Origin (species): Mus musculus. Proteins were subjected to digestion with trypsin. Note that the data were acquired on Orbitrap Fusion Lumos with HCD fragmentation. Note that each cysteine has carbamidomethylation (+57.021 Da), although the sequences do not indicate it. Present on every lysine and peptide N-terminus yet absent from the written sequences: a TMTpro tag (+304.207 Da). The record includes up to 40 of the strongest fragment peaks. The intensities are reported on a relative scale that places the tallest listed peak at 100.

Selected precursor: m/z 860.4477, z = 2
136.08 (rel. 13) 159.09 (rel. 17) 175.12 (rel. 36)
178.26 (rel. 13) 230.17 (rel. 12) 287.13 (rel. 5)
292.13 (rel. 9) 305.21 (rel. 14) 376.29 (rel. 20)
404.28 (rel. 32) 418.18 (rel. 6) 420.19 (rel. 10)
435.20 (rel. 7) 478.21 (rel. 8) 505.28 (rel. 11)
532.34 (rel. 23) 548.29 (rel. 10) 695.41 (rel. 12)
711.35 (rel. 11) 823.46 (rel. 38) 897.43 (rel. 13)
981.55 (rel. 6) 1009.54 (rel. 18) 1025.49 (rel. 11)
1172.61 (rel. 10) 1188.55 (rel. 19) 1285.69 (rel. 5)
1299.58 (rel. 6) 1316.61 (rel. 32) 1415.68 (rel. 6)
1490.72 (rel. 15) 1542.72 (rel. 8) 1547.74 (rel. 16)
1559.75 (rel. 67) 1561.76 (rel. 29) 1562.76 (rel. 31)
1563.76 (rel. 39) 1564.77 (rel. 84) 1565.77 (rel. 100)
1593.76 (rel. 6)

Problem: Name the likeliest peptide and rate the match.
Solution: VQYQWYLMER 0.99

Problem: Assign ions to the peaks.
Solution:
y1	175.12
y3	435.20
y4	548.29
y5	711.35
y6	897.43
y7	1025.49
y8	1188.55
y9	1316.61
b1	404.28
b2	532.34
b3	695.41
b4	823.46
b5	1009.54
b6	1172.61
b7	1285.69
y2-NH3	287.13
y3-NH3	418.18
y9-NH3	1299.58
a1	376.29
a5	981.55
int(QY)	292.13
int(QYQ)	420.19
int(YQW)	478.21
Y immonium	136.08
W immonium	159.09
whole tag	305.21

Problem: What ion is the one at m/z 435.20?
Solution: m/z 435.20 is assigned as y3, that is, the last 3 residues (MER), charge 1+.

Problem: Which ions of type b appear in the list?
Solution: b1, b2, b3, b4, b5, b6 and b7.